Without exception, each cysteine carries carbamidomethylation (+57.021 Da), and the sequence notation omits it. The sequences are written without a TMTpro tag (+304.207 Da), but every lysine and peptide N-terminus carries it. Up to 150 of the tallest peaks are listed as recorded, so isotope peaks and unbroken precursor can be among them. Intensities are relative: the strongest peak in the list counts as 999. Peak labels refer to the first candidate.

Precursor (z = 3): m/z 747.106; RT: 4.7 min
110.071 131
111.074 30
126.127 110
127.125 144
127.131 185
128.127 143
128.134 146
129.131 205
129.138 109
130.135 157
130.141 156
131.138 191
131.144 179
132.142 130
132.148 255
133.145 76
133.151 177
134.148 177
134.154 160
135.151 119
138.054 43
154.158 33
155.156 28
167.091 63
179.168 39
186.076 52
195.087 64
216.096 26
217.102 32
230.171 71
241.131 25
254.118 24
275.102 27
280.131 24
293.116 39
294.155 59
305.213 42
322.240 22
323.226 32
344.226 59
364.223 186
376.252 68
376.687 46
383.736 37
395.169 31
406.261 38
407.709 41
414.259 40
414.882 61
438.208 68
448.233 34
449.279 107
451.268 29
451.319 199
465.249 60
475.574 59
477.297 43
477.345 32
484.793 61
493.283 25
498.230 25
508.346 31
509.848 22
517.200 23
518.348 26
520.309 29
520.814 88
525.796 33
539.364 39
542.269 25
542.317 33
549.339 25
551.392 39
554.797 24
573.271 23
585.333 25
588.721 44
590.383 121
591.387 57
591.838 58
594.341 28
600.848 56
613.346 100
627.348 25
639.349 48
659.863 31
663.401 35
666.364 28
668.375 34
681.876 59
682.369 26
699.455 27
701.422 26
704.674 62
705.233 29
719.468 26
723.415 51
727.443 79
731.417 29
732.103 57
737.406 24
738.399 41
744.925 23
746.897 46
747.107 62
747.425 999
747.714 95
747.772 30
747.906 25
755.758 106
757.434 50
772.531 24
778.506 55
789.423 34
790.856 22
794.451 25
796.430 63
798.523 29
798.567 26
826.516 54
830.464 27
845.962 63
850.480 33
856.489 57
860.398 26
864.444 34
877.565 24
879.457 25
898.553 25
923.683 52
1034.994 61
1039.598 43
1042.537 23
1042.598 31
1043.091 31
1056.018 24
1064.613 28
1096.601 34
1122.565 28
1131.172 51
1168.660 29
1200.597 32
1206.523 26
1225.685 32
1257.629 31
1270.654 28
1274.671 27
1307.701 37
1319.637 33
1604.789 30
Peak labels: 451.319 y1 | 778.506 y4 | 877.565 y5 | 600.848 y8(2+) | 406.261 b1 | 477.297 b2 | 590.383 b3 | 727.443 b4 | 364.223 b4(2+) | 826.516 b5 | 449.279 b6(2+) | 484.793 b7(2+) | 520.309 b8(2+) | 1168.660 b9 | 1225.685 b10 | 613.346 b10(2+) | 681.876 b11(2+) | 731.417 b12(2+) | 591.838 y8-H2O(2+) | 747.107 precursor(3+) | 294.155 internal-GHV | 395.169 internal-AEGH | 110.071 imm H | 305.213 tag ion | 126.127 reporter | 127.125 reporter | 127.131 reporter | 128.127 reporter | 128.134 reporter | 129.131 reporter | 129.138 reporter | 130.135 reporter | 130.141 reporter | 131.138 reporter | 131.144 reporter | 132.142 reporter | 132.148 reporter | 133.145 reporter | 133.151 reporter | 134.148 reporter | 134.154 reporter | 135.151 reporter | 111.074 imm H 13C | 591.387 b3 13C
What it could be:
* TALHVAAAEGHVEVVK (prob. 99%)
Share of listed intensity explained: 48%
Cleavages seen: 13 of 15
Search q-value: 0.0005
Source protein: Glutaminase kidney isoform, mitochondrial (GLS, O94925)
Organism: Homo sapiens
Observed mass: 2238.296 Da
Order not shown by the fragments: E13-V15

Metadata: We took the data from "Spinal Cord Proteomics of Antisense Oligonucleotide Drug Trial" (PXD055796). organism=Homo sapiens. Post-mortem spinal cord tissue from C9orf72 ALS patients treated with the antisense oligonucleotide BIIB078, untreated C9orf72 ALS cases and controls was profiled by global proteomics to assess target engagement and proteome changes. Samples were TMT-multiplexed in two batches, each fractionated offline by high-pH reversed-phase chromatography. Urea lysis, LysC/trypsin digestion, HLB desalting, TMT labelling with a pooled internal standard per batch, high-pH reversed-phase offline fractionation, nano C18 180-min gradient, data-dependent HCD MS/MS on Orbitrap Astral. Conditions of this sample: run type: fraction series; material: spinal cord tissue; extract: high-pH reversed-phase peptide fraction; fraction: 87. Enzymatic digestion was performed using trypsin. Mass spectrometer: Orbitrap Astral. Fragmentation method: HCD.